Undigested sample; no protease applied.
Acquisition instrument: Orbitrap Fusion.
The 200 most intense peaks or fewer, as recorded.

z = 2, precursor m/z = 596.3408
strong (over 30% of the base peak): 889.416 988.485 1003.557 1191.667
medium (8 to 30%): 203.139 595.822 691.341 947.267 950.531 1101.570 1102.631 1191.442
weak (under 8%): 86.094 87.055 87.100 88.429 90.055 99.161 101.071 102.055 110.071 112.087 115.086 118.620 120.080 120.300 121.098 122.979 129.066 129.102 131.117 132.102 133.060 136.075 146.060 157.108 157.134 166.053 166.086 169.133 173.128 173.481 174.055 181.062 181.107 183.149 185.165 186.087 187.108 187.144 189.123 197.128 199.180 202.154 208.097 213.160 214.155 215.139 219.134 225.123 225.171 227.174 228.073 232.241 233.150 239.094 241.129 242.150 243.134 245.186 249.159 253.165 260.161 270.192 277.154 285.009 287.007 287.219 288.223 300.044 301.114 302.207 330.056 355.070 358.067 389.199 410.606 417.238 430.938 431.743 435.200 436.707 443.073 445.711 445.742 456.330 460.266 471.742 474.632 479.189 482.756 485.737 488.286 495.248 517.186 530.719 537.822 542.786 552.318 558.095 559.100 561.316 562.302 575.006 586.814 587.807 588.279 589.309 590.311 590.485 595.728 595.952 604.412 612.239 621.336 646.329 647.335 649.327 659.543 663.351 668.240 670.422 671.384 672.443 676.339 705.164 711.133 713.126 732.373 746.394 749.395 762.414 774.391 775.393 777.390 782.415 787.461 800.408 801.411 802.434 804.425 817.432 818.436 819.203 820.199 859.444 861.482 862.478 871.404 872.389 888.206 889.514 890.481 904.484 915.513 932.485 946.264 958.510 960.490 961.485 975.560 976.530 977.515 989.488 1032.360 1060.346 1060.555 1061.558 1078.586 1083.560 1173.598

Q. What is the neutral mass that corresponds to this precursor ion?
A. (m/z − 1.00728) × 2 = 1190.667 Da.

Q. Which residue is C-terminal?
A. Alanine, i.e. A.

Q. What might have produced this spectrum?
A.
#1 IQYDRTLLVA (prob. 0.99)

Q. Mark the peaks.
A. 86.094 Imm-L/I, 90.055 y1, 101.071 Imm-Q, 112.087 Imm-R-NH3, 136.075 Imm-Y, 189.123 y2, 214.155 a2, 225.123 b2-NH3, 242.150 b2, 302.207 y3, 389.199 b6++, 435.200 int YDR, 445.742 b7++, 672.443 y6, 676.339 b5, 749.395 a6, 777.390 b6, 787.461 y7, 862.478 a7, 890.481 b7, 950.531 y8, 975.560 a8, 1003.557 b8, 1078.586 y9, 1102.631 b9, 1191.667 p

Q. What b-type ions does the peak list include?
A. b2, b5, b6, b7, b8 and b9.

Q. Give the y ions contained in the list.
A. y1, y2, y3, y6, y7, y8 and y9.